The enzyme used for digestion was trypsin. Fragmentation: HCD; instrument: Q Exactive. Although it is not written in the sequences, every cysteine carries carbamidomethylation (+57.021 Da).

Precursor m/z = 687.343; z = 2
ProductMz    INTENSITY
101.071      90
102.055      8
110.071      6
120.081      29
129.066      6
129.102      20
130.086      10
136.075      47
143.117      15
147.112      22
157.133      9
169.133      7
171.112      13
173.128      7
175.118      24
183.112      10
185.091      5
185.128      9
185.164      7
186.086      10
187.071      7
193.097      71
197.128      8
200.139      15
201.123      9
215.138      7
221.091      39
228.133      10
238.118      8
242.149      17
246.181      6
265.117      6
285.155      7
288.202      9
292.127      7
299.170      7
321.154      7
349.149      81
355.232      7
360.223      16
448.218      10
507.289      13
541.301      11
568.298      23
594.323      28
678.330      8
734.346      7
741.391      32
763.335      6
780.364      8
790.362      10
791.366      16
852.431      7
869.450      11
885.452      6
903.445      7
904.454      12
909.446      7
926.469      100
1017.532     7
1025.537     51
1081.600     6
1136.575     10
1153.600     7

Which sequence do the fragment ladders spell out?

With a charge of 2+, the precursor at m/z 687.343 amounts to 1372.671 Da as a neutral molecule.

For the y series, read from the C-terminus and start from water plus a proton (19.018):
y1 147.112: +128.094 = K
y2 246.181: +99.069 = V
y3 360.223: +114.042 = N
y4 507.289: +147.066 = F
y5 594.323: +87.034 = S
y6 741.391: +147.068 = F
y7 869.450: +128.059 = Q
y8 926.469: +57.019 = G
y9 1025.537: +99.068 = V
y10 1153.600: +128.063 = Q
Interval from the last y ion to the full peptide (MH+): 220.08 = a gap that could be G + Y

b series read N-terminus first; origin at a proton (1.007):
b2 221.091: +220.084 = a gap that could be G + Y
b3 349.149: +128.058 = Q
b4 448.218: +99.069 = V
b? 780.364: +332.146 = a gap (residues unknown)

From these steps alone: <gap 220.084>QVGQFSFNVK.

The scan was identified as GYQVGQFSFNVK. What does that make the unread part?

Gap 220.084 -> GY (220.085)
The peptide's calculated mass is 1372.678 Da.

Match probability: 99%
What each peak is: 147.112: y1 | 246.181: y2 | 360.223: y3 | 507.289: y4 | 594.323: y5 | 741.391: y6 | 869.450: y7 | 926.469: y8 | 1025.537: y9 | 1153.600: y10 | 221.091: b2 | 349.149: b3 | 448.218: b4 | 780.364: b7 | 129.102: y1-H2O | 130.086: y1-NH3 | 909.446: y8-NH3 | 1136.575: y10-NH3 | 568.298: y10-H2O^2 | 763.335: b7-NH3 | 193.097: a2 | 321.154: a3 | 186.086: int GQ | 200.139: int QV-CO | 228.133: int QV | 285.155: int QVG | 292.127: int YQ | 101.071: Q immonium | 120.081: F immonium | 136.075: Y immonium
Probable second peptide in the scan: AVALLLGGDIEGSR, charge 2, m/z 685.88; its peaks: 171.112: b2 | 175.118: y1 | 242.149: b3 | 355.232: b4 | 790.362: y8 | 903.445: y9